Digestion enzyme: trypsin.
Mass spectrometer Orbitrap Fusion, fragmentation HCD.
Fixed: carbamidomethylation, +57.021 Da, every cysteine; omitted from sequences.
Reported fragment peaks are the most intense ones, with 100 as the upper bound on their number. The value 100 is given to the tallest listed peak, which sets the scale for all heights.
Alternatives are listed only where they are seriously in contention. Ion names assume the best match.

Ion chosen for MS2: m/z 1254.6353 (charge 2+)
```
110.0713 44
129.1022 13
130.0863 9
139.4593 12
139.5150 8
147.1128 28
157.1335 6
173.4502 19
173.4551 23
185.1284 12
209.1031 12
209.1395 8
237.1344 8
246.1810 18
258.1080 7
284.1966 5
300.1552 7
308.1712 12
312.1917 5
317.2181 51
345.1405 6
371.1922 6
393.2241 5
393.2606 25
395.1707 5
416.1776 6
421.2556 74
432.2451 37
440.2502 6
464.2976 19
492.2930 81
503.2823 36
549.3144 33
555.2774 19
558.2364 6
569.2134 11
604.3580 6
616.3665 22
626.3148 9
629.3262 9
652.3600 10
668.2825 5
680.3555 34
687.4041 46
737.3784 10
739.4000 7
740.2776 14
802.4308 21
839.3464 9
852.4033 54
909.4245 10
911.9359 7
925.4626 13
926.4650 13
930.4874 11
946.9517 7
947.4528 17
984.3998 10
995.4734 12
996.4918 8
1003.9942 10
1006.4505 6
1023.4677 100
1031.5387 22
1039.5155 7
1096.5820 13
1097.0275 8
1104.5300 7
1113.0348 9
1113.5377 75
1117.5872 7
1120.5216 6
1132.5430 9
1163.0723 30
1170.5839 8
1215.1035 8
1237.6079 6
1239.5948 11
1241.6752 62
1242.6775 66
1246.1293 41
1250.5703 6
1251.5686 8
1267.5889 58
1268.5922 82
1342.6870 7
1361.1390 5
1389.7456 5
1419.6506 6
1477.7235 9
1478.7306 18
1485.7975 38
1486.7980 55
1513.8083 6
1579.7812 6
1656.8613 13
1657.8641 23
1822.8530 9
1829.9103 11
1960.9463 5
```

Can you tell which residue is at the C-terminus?
Lysine, K.

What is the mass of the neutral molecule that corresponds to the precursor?
2507.256 Da, from (m/z − 1.00728) × 2.

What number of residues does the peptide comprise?
25 residues.

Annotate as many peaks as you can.
ion	m/z
y1+ +K	147.1128
y2+ +V	246.1810
y3+ +A	317.2181
y4+ +D	432.2451
y5+ +A	503.2823
y6+ +L	616.3665
y7+ +A	687.4041
y8+ +D	802.4308
y9+ +Q	930.4874
y10+ +T	1031.5387
y12+ +PL	1241.6752
y14+ +PF	1485.7975
y16+ +GN	1656.8613
y22++	1113.0348
b2+ +AI	185.1284
b3+ +V	284.1966
b4+ +H	421.2556
b5+ +A	492.2930
b6+ +G	549.3144
b7+ +M	680.3555
b8+ +G	737.3784
b9+ +N(+0.98)	852.4033
b10+ +G	909.4245
b11+ +N	1023.4677
b12+ +P	1120.5216
b13+ +F	1267.5889
b15+ +PL	1477.7235
b19++	946.9517
y1-H2O+	129.1022
y1-NH3+	130.0863
y22-NH3++	1104.5300
b11-NH3+	1006.4505
b13-NH3+	1250.5703
a2+	157.1335
a4+	393.2606
a5+	464.2976
a7+	652.3600
a11+	995.4734
a13+	1239.5948
precursor-NH3++	1246.1293
internal HA	209.1031
internal VH-CO	209.1395
internal VH	237.1344
internal ADA	258.1080
internal DAL	300.1552
internal VHA	308.1712
internal PLT	312.1917
internal TQD	345.1405
internal DALA	371.1922
internal TQDA	416.1776
internal PLTQ	440.2502
internal PLTQD	555.2774
internal PLTQDA	626.3148
imm H	110.0713
y12+ isotope	1242.6775
b13-NH3+ isotope	1251.5686
b13+ isotope	1268.5922
y14+ isotope	1486.7980
y16+ isotope	1657.8641

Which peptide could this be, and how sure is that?
AIVHAGMGN(+0.98)GNPFPLTQDALADAVK
Chance of being right: 99%

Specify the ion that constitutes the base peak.
m/z 1023.4677 = b11+; the first 11 residues (AIVHAGMGNGN), charge 1+.